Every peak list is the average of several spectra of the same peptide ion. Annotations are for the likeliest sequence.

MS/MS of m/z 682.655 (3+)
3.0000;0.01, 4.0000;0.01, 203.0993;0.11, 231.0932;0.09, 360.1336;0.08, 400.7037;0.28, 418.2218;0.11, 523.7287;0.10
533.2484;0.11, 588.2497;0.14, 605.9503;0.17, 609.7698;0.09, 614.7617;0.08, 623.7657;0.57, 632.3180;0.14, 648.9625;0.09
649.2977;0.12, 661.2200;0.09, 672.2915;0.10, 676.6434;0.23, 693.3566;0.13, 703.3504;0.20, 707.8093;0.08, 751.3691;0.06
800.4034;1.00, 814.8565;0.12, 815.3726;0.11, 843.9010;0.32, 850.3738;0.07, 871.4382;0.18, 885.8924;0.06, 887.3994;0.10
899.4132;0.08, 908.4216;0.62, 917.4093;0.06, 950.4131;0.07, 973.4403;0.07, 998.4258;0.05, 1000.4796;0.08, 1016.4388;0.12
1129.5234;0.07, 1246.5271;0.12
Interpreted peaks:
418.2218  y4
533.2484  y5
632.3180  y6
703.3504  y7
800.4034  y8
400.7037  y8^2
871.4382  y9
1000.4796  y10
1129.5234  y11
693.3566  y13^2
843.9010  y16^2
908.4216  y17^2
605.9503  y17^3
648.9625  y18^3
231.0932  b2
360.1336  b3
661.2200  b6
917.4093  b8
523.7287  b9^2
588.2497  b10^2
1246.5271  b11
623.7657  b11^2
672.2915  b12^2
707.8093  b13^2
814.8565  b15^2
850.3738  b16^2
885.8924  b17^2
950.4131  b18^2
614.7617  b11-H2O^2
203.0993  a2
676.6434  parent-H2O^3
649.2977  y18^3+i
Best match: TEEGEDKKEEAPAVDAAEK (99%)
Theoretical neutral mass: 2044.9437 Da; Intensity explained: 89%; Order not shown by the fragments: G4-D6

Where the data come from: Organism(s): Zea mays. Peptide fragmentation: CID.